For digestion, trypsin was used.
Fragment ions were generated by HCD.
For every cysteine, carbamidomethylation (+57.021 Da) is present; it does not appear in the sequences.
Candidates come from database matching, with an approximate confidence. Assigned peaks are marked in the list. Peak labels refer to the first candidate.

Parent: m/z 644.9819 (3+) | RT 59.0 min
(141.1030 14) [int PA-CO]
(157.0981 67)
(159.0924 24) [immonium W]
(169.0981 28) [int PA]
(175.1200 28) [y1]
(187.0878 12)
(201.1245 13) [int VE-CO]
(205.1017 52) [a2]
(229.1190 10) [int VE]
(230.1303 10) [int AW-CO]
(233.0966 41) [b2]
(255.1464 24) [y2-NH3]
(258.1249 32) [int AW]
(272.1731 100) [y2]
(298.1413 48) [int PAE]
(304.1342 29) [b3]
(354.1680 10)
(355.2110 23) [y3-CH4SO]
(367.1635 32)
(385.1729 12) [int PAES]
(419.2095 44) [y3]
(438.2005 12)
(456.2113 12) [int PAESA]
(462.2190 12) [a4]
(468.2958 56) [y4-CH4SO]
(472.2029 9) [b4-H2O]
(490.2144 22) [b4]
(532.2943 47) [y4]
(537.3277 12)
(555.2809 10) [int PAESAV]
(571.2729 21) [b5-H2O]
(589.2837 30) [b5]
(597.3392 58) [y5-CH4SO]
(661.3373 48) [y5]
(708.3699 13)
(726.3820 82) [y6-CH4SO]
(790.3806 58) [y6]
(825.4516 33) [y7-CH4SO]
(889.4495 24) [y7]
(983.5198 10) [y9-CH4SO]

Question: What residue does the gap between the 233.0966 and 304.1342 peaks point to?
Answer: The gap equals 71.0376 and corresponds to alanine (A), which has a residue mass of 71.0371.

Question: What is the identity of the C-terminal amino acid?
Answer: Arginine (R)

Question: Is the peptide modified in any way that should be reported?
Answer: Yes, it carries oxidation on M15.

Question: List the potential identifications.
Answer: TMAWVPAESAVEELM(ox)PR, confident, 99%

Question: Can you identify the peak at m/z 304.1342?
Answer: Assignment for m/z 304.1342: b3, i.e. the first 3 residues (TMA), charge 1+.

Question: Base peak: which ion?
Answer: At m/z 272.1731 the ion is y2, which denotes the last 2 residues (PR), charge 1+.